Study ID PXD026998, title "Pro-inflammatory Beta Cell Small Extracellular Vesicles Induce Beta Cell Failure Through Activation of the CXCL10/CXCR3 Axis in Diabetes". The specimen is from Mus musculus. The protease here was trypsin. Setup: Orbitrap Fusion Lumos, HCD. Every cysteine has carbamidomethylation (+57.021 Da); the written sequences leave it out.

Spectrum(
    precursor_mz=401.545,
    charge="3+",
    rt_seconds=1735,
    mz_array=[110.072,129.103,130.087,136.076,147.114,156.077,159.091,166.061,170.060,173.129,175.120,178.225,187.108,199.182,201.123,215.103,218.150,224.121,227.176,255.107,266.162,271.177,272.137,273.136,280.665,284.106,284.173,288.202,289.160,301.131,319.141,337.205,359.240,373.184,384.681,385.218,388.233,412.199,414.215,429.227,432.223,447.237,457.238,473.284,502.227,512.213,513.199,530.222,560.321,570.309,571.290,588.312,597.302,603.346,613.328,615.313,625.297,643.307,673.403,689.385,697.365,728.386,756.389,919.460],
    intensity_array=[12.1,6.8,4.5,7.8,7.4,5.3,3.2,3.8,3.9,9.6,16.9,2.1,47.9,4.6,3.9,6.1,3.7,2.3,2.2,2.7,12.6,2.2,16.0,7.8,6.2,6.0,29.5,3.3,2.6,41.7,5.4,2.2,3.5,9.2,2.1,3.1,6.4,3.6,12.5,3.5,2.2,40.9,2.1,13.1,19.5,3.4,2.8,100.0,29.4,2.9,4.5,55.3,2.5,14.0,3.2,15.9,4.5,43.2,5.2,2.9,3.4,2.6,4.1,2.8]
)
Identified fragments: 147.114 is y1+ +K, 284.173 is y2+ +H, 447.237 is y3+ +Y, 224.121 is y3++, 560.321 is y4+ +I, 280.665 is y4++, 673.403 is y5+ +L, 337.205 is y5++, 272.137 is b2+ +RD, 530.222 is b4+ +EE, 643.307 is b5+ +L, 756.389 is b6+ +I, 919.460 is b7+ +Y, 129.103 is y1-H2O+, 130.087 is y1-NH3+, 266.162 is y2-H2O+, 429.227 is y3-H2O+, 255.107 is b2-NH3+, 512.213 is b4-H2O+, 513.199 is b4-NH3+, 625.297 is b5-H2O+, 373.184 is a3+, 502.227 is a4+, 615.313 is a5+, 199.182 is internal LI-CO, 227.176 is internal LI, 273.136 is internal YH-CO, 301.131 is internal YH, 414.215 is internal IYH, 110.072 is Imm-H, 136.076 is Imm-Y
Match: RDEELIYHK (0.99)
Modifications: none
Source protein: Endothelin-converting enzyme 1 (Ece1, Q4PZA2)
Species: Mus musculus
Observed mass: 1201.613 Da